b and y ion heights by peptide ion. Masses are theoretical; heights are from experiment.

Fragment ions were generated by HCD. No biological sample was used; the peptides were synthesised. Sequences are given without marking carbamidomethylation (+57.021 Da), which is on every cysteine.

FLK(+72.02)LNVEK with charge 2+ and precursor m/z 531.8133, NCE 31
147.113 <45%> y1
261.160 <21%> b2
276.155 <21%> y2
344.705 <1%> b5 2+
375.224 <11%> y3
401.737 <10%> y6 2+
458.279 <13%> y7 2+
461.276 <18%> b3
489.267 <25%> y4
602.351 <48%> y5
688.403 <1%> b5
787.471 <2%> b6
802.467 <100%> y6
915.551 <19%> y7

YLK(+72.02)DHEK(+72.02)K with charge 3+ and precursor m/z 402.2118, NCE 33
147.113 <55%> y1
307.169 <20%> y4 2+
347.229 <91%> y2
364.682 <19%> y5 2+
464.740 <100%> y6 2+
476.271 <23%> y3
521.282 <37%> y7 2+
613.330 <53%> y4
728.357 <78%> y5
729.357 <31%> b5
928.473 <33%> y6

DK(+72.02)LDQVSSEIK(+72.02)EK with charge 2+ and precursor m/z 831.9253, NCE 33
147.113 <9%> y1
276.155 <11%> y2
316.150 <100%> b2
429.234 <30%> b3
476.271 <47%> y3
544.261 <12%> b4
589.356 <16%> y4
672.320 <7%> b5
718.398 <8%> y5
771.388 <7%> b6
805.430 <16%> y6
892.462 <73%> y7
991.531 <35%> y8
1119.589 <16%> y9
1234.616 <51%> y10
1347.700 <33%> y11

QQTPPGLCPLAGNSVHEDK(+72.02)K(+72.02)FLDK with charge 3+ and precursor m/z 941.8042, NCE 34
147.113 <100%> y1
257.124 <60%> b2
262.140 <50%> y2
358.172 <35%> b3
375.224 <27%> y3
522.292 <45%> y4
652.330 <23%> y9 2+
830.912 <22%> y13 2+
922.524 <24%> y6
971.499 <52%> y16 2+
1037.551 <24%> y7
1166.594 <21%> y8
1303.653 <34%> y9
1660.818 <27%> y13

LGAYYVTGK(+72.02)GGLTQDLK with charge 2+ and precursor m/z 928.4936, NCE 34
147.113 <38%> y1
171.113 <43%> b2
242.150 <50%> b3
260.197 <22%> y2
375.224 <20%> y3
405.213 <21%> b4
503.282 <19%> y4
604.330 <36%> y5
774.436 <20%> y7
831.457 <72%> y8
1031.573 <13%> y9
1088.595 <61%> y10
1189.642 <100%> y11
1288.711 <40%> y12
1451.774 <27%> y13

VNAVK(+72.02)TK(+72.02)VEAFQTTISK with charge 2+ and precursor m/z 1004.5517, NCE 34
147.113 <6%> y1
214.119 <52%> b2
234.145 <18%> y2
285.156 <100%> b3
347.229 <8%> y3
384.224 <11%> b4
448.277 <13%> y4
549.324 <16%> y5
584.340 <9%> b5
677.383 <11%> y6
685.388 <4%> b6
730.393 <3%> b12 2+
824.451 <17%> y7
885.504 <4%> b7
895.488 <20%> y8
1024.531 <30%> y9
1123.599 <31%> y10
1323.715 <18%> y11
1424.763 <31%> y12
1624.879 <16%> y13
1723.948 <2%> y14

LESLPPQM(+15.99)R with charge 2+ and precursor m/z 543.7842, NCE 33
175.119 <17%> y1
243.134 <50%> b2
274.136 <3%> y4 2+
322.663 <47%> y5 2+
330.166 <43%> b3
379.205 <1%> y6 2+
443.250 <10%> b4
450.213 <1%> y3
547.266 <16%> y4
644.318 <100%> y5
844.435 <36%> y7
973.477 <8%> y8

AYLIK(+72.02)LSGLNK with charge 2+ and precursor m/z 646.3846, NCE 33
147.113 <10%> y1
235.108 <100%> b2
261.156 <22%> y2
348.192 <49%> b3
374.240 <5%> y3
416.250 <9%> y7 2+
431.258 <21%> b7 2+
431.261 <21%> y4
461.276 <5%> b4
472.792 <9%> y8 2+
518.293 <45%> y5
529.334 <5%> y9 2+
631.377 <57%> y6
661.392 <6%> b5
831.493 <98%> y7
944.578 <64%> y8
1057.662 <39%> y9

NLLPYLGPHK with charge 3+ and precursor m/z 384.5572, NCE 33
147.113 <85%> y1
228.134 <31%> b2
284.172 <46%> y2
341.218 <18%> b3
381.224 <31%> y3
406.227 <76%> y7 2+
438.246 <76%> y4
551.330 <100%> y5
714.393 <91%> y6
811.446 <27%> y7

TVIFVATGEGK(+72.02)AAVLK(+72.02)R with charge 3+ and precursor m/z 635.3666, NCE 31
175.119 <54%> y1
201.123 <90%> b2
244.663 <2%> y3 2+
294.197 <10%> y4 2+
314.207 <32%> b3
329.716 <3%> y5 2+
365.235 <2%> y6 2+
375.235 <26%> y2
461.276 <21%> b4
465.293 <8%> y7 2+
488.319 <65%> y3
493.803 <1%> y8 2+
560.344 <10%> b5
586.835 <1%> y10 2+
587.388 <58%> y4
588.319 <4%> b11 2+
631.381 <10%> b6
637.359 <5%> y11 2+
658.425 <78%> y5
672.878 <4%> y12 2+
722.412 <2%> y13 2+
729.462 <100%> y6
732.429 <3%> b7
765.432 <2%> b15 2+
789.451 <4%> b8
795.946 <1%> y14 2+
852.488 <1%> y15 2+
918.493 <4%> b9
929.578 <7%> y7
975.515 <6%> b10
986.599 <21%> y8
1115.642 <3%> y9
1172.663 <12%> y10
1175.631 <1%> b11
1246.668 <1%> b12
1273.711 <7%> y11
1317.705 <1%> b13
1344.748 <10%> y12
1416.773 <1%> b14
1443.817 <2%> y13
1590.885 <1%> y14

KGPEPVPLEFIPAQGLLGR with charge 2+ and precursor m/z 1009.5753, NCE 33
175.119 <11%> y1
186.124 <2%> b2
232.140 <3%> y2
283.176 <1%> b3
345.224 <2%> y3
412.219 <14%> b4
509.272 <3%> b5
515.330 <3%> y5
608.340 <22%> b6
643.389 <2%> y6
705.393 <2%> b7
705.909 <4%> y13 2+
714.426 <2%> y7
811.478 <35%> y8
818.477 <2%> b8
868.491 <1%> y16 2+
917.017 <2%> y17 2+
924.562 <9%> y9
945.528 <1%> y18 2+
947.520 <2%> b9
1071.631 <15%> y10
1094.588 <3%> b10
1200.674 <10%> y11
1207.672 <8%> b11
1313.758 <6%> y12
1410.810 <100%> y13
1509.879 <4%> y14
1606.932 <35%> y15
1735.974 <2%> y16
1890.048 <1%> y18

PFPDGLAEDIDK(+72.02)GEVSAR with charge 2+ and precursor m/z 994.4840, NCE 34
175.119 <27%> y1
245.128 <26%> b2
246.156 <6%> y2
333.188 <13%> y3
432.257 <12%> y4
457.208 <4%> b4
561.299 <4%> y5
618.321 <21%> y6
818.437 <49%> y7
872.423 <100%> y16 2+
933.464 <25%> y8
945.958 <9%> y17 2+
1046.548 <30%> y9
1161.575 <34%> y10
1170.531 <3%> b11
1290.617 <30%> y11
1361.654 <36%> y12
1474.738 <8%> y13
1531.760 <21%> y14
1646.787 <21%> y15
1743.840 <13%> y16

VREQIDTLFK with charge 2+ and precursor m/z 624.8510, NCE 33
147.113 <66%> y1
294.181 <83%> y2
371.198 <7%> b6 2+
385.219 <3%> b3
407.265 <7%> y3
421.722 <18%> b7 2+
508.313 <25%> y4
513.278 <9%> b4
623.340 <3%> y5
626.362 <9%> b5
741.389 <82%> b6
842.437 <79%> b7
955.521 <100%> b8
993.525 <5%> y8
1102.589 <42%> b9